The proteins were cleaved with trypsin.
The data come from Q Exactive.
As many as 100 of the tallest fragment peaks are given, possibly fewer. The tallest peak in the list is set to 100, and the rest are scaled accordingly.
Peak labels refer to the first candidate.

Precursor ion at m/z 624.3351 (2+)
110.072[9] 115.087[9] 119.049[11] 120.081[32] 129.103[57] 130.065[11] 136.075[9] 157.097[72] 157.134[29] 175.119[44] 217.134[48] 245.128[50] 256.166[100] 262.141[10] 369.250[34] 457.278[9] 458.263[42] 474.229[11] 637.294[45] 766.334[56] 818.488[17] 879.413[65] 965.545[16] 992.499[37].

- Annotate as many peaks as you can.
  m/z 175.119: y1
m/z 474.229: y4
m/z 637.294: y5
m/z 766.334: y6
m/z 879.413: y7
m/z 992.499: y8
m/z 157.097: b1
m/z 256.166: b2
m/z 369.250: b3
m/z 129.103: a1
m/z 136.075: Imm-Y

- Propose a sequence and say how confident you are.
  (carb)-LVILEYSPDR
Estimated probability: 85%

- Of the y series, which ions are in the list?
  y1, y4, y5, y6, y7 and y8.

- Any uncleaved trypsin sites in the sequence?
  Missed cleavages: none.

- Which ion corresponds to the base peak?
  The ion b2 accounts for m/z 256.166: the first 2 residues (LV), charge 1+.

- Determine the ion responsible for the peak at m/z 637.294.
  It is y5 at m/z 637.294: the last 5 residues (YSPDR), charge 1+.